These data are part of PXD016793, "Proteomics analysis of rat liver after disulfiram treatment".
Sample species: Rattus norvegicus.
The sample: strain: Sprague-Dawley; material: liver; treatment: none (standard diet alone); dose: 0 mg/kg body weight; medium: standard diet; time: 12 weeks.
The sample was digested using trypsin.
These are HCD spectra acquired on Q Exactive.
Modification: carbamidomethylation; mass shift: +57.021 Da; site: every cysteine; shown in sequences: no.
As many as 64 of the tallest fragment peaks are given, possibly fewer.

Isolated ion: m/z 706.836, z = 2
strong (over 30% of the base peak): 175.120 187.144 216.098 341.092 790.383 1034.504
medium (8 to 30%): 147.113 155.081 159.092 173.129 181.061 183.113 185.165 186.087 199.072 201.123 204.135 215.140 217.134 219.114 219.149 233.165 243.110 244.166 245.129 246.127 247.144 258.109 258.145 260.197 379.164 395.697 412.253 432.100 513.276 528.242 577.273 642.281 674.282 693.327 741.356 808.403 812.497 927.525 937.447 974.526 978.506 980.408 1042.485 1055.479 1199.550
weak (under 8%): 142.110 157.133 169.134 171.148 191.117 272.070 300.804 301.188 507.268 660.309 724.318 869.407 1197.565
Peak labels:
y1: 175.120
b2-NH3: 199.072
b2: 216.098
int GEA: 258.109
b3: 379.164
y7++: 395.697
y4: 507.268
int PFPGE: 528.242
y6: 693.327
y7: 790.383
y8: 937.447
y9: 1034.504
y10: 1197.565
Top candidate: TNYPFPGEAFNR (confidence 0.99)
Calculated mass: 1411.6521 Da | Share of listed intensity explained: 39% | From protein: Glycogen debranching enzyme (Agl, A6HVA9) | Location: 48-59 | Neutral mass: 1411.657 Da